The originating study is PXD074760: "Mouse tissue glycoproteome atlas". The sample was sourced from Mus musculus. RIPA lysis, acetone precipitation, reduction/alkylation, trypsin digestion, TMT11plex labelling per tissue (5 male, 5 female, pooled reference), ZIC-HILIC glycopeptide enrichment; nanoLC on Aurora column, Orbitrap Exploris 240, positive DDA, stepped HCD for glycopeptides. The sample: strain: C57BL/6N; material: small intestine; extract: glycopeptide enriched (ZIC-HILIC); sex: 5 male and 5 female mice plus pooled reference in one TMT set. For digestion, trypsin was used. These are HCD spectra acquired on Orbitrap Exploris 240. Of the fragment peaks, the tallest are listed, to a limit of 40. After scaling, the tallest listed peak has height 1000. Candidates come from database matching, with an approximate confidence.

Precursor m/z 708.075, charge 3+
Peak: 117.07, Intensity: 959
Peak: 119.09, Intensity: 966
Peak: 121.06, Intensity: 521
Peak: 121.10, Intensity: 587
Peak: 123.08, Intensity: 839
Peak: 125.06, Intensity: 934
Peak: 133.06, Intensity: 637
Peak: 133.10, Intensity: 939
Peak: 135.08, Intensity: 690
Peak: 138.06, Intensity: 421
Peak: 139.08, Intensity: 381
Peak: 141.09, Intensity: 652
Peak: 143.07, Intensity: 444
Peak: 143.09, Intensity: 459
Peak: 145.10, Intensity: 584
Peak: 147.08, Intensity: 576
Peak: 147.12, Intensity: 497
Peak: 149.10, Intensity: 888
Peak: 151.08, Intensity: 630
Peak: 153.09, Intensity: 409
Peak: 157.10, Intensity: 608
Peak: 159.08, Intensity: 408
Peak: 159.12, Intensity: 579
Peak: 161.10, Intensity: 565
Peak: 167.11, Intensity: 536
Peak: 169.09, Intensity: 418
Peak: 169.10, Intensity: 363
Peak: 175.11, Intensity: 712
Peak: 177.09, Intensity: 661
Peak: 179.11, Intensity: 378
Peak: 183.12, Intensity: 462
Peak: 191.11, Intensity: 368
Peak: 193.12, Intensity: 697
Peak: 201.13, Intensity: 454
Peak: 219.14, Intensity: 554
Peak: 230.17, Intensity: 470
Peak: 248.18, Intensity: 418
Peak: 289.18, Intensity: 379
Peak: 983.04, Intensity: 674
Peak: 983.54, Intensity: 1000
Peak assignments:
230.17: tag ion
Likeliest peptide: [+229.1629]-ELGIETYK[+229.1629]VNVNER
Confidence: 60%